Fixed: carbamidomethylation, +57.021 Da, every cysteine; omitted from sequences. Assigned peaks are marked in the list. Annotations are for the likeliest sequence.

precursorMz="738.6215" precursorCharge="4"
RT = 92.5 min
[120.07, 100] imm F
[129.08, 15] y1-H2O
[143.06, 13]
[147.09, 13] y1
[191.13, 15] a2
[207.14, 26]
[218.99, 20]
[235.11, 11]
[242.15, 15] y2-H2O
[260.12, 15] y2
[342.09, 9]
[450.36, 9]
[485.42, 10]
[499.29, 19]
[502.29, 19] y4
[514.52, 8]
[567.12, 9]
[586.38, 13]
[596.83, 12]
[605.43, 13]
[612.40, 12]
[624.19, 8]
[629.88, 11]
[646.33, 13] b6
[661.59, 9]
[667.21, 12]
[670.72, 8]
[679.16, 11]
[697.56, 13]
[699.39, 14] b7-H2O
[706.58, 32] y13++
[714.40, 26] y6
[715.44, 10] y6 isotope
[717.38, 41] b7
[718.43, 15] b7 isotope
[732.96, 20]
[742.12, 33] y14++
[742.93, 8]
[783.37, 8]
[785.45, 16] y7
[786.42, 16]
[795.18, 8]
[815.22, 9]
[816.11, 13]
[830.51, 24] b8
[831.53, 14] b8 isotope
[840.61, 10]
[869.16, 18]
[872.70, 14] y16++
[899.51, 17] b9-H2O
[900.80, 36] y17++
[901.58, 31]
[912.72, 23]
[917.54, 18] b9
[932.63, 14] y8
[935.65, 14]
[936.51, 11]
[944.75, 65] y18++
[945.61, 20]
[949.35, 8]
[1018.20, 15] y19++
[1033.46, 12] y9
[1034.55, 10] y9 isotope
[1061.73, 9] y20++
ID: SMLKDAALSFSGNM[+15.9949]AALGHTFAPDEILK
Conf.: 99%
Elemental formula: C130H207N33O41S2
Precursor error: +0.0 ppm
Share of listed intensity explained: 58%
Bond coverage: 16 of 27
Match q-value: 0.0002
Neutral mass: 2950.457 Da

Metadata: Organisms in this study: Rhizobium sp. Leaf68 and Sphingomonas sp. Leaf257. Enzyme: trypsin. Fragmentation: HCD; instrument: Orbitrap Fusion. Fragment m/z values are accurate only to about 0.5.